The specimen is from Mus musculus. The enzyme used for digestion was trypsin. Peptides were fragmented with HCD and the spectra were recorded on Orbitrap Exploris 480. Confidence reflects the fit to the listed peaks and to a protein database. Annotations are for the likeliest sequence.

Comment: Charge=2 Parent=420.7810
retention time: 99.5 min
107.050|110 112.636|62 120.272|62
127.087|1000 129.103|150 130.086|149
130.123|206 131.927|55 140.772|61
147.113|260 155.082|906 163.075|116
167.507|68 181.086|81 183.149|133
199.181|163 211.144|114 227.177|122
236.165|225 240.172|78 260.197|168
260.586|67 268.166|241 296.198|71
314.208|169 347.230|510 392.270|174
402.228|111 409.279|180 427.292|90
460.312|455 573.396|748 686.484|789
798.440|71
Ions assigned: [(147.113, "y1"), (260.197, "y2"), (347.230, "y3"), (460.312, "y4"), (573.396, "y5"), (686.484, "y6"), (392.270, "y7²⁺"), (155.082, "b2"), (268.166, "b3"), (129.103, "y1-H2O"), (130.086, "y1-NH3"), (127.087, "a2"), (240.172, "a3"), (183.149, "internal PL-CO"), (199.181, "internal LL-CO"), (211.144, "internal PL"), (227.177, "internal LL"), (296.198, "internal LIS-H2O"), (314.208, "internal LIS"), (427.292, "internal LLIS")]
Likeliest peptide: GPLLISLK
Assignment confidence: 99%
Modified residues: none
Elemental formula: C40H73N9O10
Bonds covered: 7 of 7
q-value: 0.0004
Protein's organism: Mus musculus
Measured neutral mass: 839.547 Da